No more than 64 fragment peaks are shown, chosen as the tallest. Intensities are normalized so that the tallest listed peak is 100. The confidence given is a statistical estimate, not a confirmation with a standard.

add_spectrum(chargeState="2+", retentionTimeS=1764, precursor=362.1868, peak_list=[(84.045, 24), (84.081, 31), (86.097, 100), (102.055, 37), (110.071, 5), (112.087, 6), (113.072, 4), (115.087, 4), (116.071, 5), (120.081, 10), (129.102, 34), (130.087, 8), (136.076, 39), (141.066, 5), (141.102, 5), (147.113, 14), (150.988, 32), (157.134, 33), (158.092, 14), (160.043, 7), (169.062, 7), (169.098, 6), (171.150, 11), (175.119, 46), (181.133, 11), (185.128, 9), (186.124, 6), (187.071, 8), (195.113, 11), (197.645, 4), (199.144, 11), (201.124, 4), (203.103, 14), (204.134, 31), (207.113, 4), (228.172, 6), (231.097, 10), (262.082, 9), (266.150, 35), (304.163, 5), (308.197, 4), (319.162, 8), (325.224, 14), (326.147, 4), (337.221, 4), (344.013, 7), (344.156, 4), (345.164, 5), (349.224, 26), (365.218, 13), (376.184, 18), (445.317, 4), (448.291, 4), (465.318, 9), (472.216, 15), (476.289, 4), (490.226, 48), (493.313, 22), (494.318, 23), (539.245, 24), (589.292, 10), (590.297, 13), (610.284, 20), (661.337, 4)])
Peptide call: LAYGDGK (more likely than not, 75%); or IAYGDGK (less likely, 20%)
Precursor neutral mass: 722.359 Da
What each peak is (top candidate): 86.10 -> imm L/I, 136.08 -> imm Y, 129.10 -> y1-H2O, 157.13 -> a2, 84.08 -> imm K-NH3, 204.13 -> y2, 539.25 -> y5, 610.28 -> y6, 376.18 -> y4, 147.11 -> y1, 185.13 -> b2, 319.16 -> y3, 130.09 -> y1-NH3, 186.12 -> y2-H2O
Likely also present: KVPPAVEGER, 3+, precursor 361.20. Ions: 175.12 -> y1, 228.17 -> b2, 304.16 -> y2, 325.22 -> b3, 490.23 -> y4, 493.31 -> b5, 589.29 -> y5

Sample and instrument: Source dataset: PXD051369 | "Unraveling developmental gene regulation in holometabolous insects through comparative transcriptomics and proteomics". The material is from Bombyx mori. Recorded for this sample: material: whole animal; time: egg, freshly laid (white); stage: egg. For digestion, trypsin was used. The instrument was Orbitrap Exploris 480, and the fragmentation method was HCD.